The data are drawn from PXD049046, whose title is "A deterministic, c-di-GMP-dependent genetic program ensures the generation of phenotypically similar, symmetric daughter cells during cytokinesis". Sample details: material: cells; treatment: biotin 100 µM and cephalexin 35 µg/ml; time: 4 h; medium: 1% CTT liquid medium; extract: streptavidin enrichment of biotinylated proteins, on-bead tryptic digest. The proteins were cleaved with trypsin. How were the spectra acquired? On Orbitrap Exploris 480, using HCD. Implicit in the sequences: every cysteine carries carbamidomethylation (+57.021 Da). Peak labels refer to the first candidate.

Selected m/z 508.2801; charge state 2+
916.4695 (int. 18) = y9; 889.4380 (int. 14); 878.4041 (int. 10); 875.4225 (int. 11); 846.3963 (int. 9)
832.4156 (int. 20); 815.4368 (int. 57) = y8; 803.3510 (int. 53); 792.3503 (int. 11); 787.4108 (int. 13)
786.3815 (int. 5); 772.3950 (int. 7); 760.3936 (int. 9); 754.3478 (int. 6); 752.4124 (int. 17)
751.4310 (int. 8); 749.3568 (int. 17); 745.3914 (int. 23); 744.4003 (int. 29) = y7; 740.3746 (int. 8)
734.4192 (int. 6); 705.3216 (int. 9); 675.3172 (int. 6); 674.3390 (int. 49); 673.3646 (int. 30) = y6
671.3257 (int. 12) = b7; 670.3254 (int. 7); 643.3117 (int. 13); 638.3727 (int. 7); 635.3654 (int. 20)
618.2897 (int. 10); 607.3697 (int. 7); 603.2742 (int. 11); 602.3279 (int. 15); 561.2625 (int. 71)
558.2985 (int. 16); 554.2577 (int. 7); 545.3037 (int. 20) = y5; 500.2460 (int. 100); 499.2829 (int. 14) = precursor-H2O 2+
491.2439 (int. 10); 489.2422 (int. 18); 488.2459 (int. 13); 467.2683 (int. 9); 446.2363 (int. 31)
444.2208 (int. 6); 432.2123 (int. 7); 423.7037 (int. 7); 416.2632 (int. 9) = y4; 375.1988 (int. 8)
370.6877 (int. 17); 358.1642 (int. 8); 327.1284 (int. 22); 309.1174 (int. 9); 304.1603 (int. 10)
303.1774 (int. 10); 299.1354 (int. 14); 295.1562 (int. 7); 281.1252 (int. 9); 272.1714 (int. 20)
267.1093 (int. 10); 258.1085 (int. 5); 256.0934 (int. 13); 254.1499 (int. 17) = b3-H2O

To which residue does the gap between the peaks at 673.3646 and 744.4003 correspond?
The two peaks differ by 71.0357; this matches alanine (A), residue mass 71.0371.

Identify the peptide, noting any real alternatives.
1) VTAAQEAVAR | 99%
Probable second peptide in the scan: AADSAIADGAR, 2+, precursor 509.25. Ions: b3 258.1085, y3 303.1774, y5 489.2422, y6 602.3279, y8 760.3936, y9 875.4225